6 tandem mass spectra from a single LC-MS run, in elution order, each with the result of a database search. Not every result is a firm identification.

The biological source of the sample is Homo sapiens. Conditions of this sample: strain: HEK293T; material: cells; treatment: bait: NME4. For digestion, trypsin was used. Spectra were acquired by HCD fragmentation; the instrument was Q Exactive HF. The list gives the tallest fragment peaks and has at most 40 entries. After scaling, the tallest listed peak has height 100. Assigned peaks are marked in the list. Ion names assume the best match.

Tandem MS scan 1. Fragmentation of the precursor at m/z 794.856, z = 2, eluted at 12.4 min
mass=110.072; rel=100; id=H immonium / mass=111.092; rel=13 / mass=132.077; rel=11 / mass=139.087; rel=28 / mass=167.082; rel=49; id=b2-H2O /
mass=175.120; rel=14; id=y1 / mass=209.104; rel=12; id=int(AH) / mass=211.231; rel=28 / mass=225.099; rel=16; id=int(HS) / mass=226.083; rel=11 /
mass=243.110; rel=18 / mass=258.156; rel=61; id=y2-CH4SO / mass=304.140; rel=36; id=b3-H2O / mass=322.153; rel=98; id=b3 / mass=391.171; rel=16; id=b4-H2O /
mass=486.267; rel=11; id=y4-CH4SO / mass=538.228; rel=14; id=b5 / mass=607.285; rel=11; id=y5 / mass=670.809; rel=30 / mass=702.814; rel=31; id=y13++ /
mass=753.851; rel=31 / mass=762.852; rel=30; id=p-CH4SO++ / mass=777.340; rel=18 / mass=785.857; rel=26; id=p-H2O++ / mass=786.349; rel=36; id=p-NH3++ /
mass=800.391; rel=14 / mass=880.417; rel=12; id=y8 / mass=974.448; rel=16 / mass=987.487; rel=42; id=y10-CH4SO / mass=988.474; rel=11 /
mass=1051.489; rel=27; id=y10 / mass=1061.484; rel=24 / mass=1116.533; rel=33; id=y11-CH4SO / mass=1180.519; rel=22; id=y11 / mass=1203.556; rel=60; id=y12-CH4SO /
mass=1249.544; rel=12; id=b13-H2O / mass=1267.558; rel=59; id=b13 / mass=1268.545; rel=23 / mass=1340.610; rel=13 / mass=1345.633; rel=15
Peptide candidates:
1) [+42.0106]-AAHSEGNTTAGLDM[+15.9949]R (70%)
2) something unlisted (30%)

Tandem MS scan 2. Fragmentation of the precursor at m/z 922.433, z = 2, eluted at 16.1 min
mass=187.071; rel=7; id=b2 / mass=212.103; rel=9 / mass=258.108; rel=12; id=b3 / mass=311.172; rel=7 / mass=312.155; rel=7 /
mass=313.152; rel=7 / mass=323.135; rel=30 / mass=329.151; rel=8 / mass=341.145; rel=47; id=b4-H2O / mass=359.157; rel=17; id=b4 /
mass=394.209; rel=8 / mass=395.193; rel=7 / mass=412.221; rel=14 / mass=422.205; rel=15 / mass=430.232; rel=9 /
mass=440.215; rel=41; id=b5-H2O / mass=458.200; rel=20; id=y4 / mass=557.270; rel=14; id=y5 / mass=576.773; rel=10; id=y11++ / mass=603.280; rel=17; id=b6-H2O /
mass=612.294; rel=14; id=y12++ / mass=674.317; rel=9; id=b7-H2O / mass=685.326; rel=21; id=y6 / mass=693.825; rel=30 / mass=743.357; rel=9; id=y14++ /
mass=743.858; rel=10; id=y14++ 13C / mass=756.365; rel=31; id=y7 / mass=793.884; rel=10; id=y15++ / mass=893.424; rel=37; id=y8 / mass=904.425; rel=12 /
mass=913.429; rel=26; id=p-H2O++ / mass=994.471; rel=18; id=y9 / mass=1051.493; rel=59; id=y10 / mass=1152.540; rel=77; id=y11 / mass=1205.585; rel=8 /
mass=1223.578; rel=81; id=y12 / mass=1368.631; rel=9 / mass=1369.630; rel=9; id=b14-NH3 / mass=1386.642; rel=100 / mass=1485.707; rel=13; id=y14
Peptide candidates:
1) EGATVYATGTHAQVED[-18.0106]GR (80%)
2) EGATVYATGTHAQVE[-18.0106]DGR (5%)
3) something unlisted (15%)
Localization is not certain.

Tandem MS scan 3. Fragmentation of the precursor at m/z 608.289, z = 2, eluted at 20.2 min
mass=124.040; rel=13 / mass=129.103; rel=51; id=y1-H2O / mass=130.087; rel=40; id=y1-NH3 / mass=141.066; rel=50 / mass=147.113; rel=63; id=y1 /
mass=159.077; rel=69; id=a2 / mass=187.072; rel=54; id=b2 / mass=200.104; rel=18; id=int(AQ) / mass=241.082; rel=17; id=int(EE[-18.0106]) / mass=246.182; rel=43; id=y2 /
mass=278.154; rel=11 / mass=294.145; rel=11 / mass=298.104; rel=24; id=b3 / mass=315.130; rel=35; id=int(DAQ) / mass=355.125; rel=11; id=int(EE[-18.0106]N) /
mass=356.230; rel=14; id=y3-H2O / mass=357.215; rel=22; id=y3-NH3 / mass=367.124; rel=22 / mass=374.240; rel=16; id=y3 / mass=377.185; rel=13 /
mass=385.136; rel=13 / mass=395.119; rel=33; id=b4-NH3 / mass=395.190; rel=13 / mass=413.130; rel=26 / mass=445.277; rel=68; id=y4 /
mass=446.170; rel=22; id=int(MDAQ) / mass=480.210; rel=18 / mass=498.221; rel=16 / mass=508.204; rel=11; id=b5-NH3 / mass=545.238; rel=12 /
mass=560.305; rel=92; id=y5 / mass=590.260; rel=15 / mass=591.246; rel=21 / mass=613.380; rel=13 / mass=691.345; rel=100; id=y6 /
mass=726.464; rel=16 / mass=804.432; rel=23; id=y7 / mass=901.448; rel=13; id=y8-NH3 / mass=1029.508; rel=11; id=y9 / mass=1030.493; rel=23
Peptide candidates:
1) GEE[-18.0106]NLMDAQVK (85%)
2) something unlisted (15%)
Mods: dehydration on E3
Stretches of unproven order: G1-E2

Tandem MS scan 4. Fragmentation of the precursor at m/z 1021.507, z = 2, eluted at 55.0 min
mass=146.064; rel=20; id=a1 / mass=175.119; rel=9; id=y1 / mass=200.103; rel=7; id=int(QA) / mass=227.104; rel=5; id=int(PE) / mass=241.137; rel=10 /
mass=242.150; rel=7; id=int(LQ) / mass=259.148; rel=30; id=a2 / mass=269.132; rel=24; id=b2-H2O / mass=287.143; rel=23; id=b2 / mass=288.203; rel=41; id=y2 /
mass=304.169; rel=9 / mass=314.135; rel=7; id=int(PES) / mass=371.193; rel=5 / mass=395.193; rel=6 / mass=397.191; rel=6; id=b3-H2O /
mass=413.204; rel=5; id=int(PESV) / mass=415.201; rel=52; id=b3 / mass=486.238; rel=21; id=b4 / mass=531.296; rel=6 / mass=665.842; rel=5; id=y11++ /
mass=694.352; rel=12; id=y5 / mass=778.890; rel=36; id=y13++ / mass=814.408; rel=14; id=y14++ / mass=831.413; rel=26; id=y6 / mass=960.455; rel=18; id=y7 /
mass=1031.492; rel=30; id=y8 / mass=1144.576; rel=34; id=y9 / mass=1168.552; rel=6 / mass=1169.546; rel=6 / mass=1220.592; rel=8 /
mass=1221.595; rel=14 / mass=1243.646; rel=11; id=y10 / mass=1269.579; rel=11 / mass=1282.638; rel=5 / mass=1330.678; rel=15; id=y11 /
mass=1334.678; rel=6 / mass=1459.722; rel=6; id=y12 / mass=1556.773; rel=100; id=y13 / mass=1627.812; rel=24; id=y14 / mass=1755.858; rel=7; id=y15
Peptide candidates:
1) [+42.0106]-MLQAPESVLAEHYQDLR (85%)
2) something unlisted (15%)
Mods: acetylation on the N-terminus
Stretches of unproven order: M1-L2, Y13-D15

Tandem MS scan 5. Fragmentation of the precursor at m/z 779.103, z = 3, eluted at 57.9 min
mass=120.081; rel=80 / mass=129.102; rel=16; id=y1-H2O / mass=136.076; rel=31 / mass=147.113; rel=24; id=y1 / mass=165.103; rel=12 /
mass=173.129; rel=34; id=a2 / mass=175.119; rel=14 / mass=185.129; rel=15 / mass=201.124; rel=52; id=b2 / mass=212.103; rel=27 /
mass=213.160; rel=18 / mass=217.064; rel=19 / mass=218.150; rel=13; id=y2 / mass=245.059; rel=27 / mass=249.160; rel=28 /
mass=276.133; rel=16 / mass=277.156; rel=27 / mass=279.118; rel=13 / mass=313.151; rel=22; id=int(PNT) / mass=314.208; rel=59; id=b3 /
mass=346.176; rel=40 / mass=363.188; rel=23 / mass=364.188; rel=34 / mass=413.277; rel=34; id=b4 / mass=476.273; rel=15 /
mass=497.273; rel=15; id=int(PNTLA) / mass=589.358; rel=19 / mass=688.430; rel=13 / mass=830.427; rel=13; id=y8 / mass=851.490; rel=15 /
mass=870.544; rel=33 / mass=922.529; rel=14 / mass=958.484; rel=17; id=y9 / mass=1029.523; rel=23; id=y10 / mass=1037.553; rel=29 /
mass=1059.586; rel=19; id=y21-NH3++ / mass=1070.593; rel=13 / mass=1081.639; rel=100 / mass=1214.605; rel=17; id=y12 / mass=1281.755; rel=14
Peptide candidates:
1) SLLVIPNTLAVNAAQDSTD[-18.0106]LVAK (15%)
2) SLLVIPNTLAVNAAQD[-18.0106]STDLVAK (10%)
3) SLLVIPNTLAVNAAQDST[-18.0106]DLVAK (5%)
4) SLLVIPNTLAVNAAQDS[-18.0106]TDLVAK (5%)
5) something unlisted (65%)
Localization is not certain.

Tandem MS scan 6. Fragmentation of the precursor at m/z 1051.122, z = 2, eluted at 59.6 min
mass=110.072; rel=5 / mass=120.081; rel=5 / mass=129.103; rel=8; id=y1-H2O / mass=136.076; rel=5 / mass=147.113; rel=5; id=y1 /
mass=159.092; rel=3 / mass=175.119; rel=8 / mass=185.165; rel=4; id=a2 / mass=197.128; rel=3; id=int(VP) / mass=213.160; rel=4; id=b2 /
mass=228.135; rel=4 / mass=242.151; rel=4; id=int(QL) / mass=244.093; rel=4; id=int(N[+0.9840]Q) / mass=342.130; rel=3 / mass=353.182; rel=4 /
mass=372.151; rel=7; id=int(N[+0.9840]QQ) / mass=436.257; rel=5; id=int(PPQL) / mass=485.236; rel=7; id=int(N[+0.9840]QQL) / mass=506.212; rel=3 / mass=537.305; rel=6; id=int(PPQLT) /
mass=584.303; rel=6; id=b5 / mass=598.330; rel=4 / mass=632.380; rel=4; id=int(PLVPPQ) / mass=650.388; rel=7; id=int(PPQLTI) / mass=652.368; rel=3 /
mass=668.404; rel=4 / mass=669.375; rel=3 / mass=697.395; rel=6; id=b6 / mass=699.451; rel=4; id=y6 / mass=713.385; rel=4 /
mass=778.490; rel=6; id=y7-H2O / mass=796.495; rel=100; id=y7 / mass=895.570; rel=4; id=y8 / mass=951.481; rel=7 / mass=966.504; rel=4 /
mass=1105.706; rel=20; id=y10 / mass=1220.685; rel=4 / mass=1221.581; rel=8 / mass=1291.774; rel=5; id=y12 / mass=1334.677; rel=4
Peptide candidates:
1) LVN[+0.9840]QQLLADPLVPPQLTIK (75%)
2) LVNQQ[+0.9840]LLADPLVPPQLTIK (10%)
3) LVNQ[+0.9840]QLLADPLVPPQLTIK (10%)
Localization is not certain.